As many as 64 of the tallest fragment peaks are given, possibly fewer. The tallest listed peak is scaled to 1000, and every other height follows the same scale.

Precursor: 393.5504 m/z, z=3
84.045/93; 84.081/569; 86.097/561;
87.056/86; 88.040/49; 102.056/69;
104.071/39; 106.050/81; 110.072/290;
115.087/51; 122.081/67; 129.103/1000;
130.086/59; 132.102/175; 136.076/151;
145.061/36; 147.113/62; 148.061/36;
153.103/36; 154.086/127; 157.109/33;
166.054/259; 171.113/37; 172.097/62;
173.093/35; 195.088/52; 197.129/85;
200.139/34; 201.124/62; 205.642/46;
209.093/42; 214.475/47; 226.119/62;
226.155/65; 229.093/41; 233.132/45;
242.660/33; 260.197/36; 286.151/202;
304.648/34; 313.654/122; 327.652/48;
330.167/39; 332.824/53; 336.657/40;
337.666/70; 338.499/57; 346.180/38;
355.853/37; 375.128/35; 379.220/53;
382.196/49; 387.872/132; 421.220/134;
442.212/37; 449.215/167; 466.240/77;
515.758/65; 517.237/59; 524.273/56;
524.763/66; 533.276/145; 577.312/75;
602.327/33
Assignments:
m/z 132.102: y1
m/z 260.197: y2
m/z 602.327: y5
m/z 286.151: b2
m/z 449.215: b3
m/z 577.312: b4
m/z 346.180: b5++
m/z 524.273: b8++
m/z 337.666: b5-NH3++
m/z 515.758: b8-NH3++
m/z 421.220: a3
m/z 387.872: p-NH3+++
m/z 84.045: imm. E-H2O
m/z 84.081: imm. K-NH3
m/z 86.097: imm. L/I
m/z 87.056: imm. N
m/z 102.056: imm. E
m/z 136.076: imm. Y
Match: REYKNNNKL [near certain]
Modifications: none | Calculated monoisotopic mass: 1177.6204 Da | Mass error: +7.6 ppm | Intensity explained: 41% | Bonds covered: 6 of 8 | Protein: Chromodomain-helicase-DNA-binding protein 7 (CHD7, Q9P2D1) | Protein's organism: Homo sapiens | Order not shown by the fragments: R1-E2

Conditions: Source organism: Homo sapiens. The sample: strain: HAP1; material: cultured cells; extract: HLA class I immunopeptides (W6/32 immunoprecipitation). Data were acquired on peptides that had not been treated with a protease. Fragmentation by HCD; spectra measured on Q Exactive HF.